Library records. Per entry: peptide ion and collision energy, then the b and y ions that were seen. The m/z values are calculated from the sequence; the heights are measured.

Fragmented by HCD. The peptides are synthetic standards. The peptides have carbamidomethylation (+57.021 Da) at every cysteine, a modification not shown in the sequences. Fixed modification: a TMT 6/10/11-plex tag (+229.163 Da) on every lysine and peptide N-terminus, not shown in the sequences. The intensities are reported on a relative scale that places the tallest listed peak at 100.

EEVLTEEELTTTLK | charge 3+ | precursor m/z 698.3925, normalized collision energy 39
295.707 | 2 "y3(2+)"
359.213 | 5 "b1"
376.276 | 100 "y1"
488.255 | 17 "b2"
489.360 | 58 "y2"
587.324 | 40 "b3"
590.407 | 52 "y3"
691.455 | 35 "y4"
700.408 | 55 "b4"
792.503 | 28 "y5"
801.456 | 38 "b5"
905.587 | 3 "y6"
930.498 | 36 "b6"
1059.541 | 26 "b7"
1188.583 | 41 "b8"
1301.667 | 3 "b9"

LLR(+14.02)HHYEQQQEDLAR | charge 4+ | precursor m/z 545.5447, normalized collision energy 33
175.119 | 24 "y1"
246.156 | 29 "y2"
300.862 | 4 "b5(3+)"
313.731 | 5 "b3(2+)"
343.254 | 2 "b1"
355.217 | 5 "b6(3+)"
359.240 | 49 "y3"
366.188 | 2 "y6(2+)"
382.261 | 13 "b4(2+)"
398.231 | 38 "b7(3+)"
440.917 | 67 "b8(3+)"
450.790 | 87 "b5(2+)"
474.267 | 79 "y4"
483.604 | 46 "b9(3+)"
526.290 | 8 "b10(3+)"
532.322 | 38 "b6(2+)"
569.304 | 2 "b11(3+)"
596.843 | 100 "b7(2+)"
603.310 | 78 "y5"
626.455 | 2 "b3"
660.872 | 84 "b8(2+)"
724.902 | 36 "b9(2+)"
731.368 | 36 "y6"
763.514 | 2 "b4"
788.931 | 4 "b10(2+)"
859.427 | 6 "y7"
900.573 | 2 "b5"
910.966 | 1 "b12(2+)"

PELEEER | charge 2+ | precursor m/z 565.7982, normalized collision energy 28
175.119 | 100 "y1"
304.162 | 55 "y2"
433.204 | 14 "y3"
456.266 | 20 "b2"
562.247 | 2 "y4"
569.350 | 18 "b3"
675.331 | 12 "y5"
698.392 | 58 "b4"
804.373 | 3 "y6"
827.435 | 55 "b5"
956.477 | 35 "b6"

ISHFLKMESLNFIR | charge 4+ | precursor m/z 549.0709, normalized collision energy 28
284.176 | 4 "b3(2+)"
357.710 | 4 "b4(2+)"
395.590 | 6 "b6(3+)"
414.252 | 2 "b5(2+)"
430.286 | 1 "b2"
439.270 | 2 "b7(3+)"
482.284 | 5 "b8(3+)"
511.295 | 2 "b9(3+)"
542.979 | 2 "y11(3+)"
549.314 | 100 "y4"
567.345 | 5 "b3"
587.004 | 1 "b11(3+)"
683.889 | 5 "y9(2+)"
740.431 | 5 "y10(2+)"
749.430 | 2 "y6"
813.966 | 2 "y11(2+)"
878.473 | 1 "y7"

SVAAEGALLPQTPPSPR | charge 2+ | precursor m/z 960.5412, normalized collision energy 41
175.119 | 13 "y1"
272.172 | 19 "y2"
317.202 | 100 "b1"
359.204 | 8 "y3"
416.271 | 63 "b2"
456.257 | 8 "y4"
487.308 | 67 "b3"
553.309 | 65 "y5"
558.345 | 38 "b4"
654.357 | 9 "y6"
687.387 | 33 "b5"
744.409 | 50 "b6"
782.416 | 3 "y7"
815.446 | 77 "b7"
879.468 | 33 "y8"
928.530 | 40 "b8"
992.552 | 9 "y9"
1041.614 | 13 "b9"
1105.636 | 6 "y10"
1176.674 | 3 "y11"
1233.695 | 17 "y12"
1362.738 | 6 "y13"
1433.775 | 8 "y14"
1504.812 | 9 "y15"
1603.880 | 3 "y16"

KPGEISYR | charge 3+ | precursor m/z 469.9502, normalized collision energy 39
175.119 | 70 "y1"
294.218 | 56 "b1(2+)"
338.182 | 8 "y2"
342.744 | 2 "b2(2+)"
371.255 | 10 "b3(2+)"
411.211 | 6 "y7(2+)"
425.214 | 12 "y3"
435.776 | 100 "b4(2+)"
492.318 | 38 "b5(2+)"
535.834 | 58 "b6(2+)"
538.298 | 30 "y4"
587.428 | 15 "b1"
617.366 | 15 "b7(2+)"
667.341 | 6 "y5"
724.362 | 17 "y6"
821.415 | 96 "y7"
870.545 | 3 "b4"
1070.661 | 1 "b6"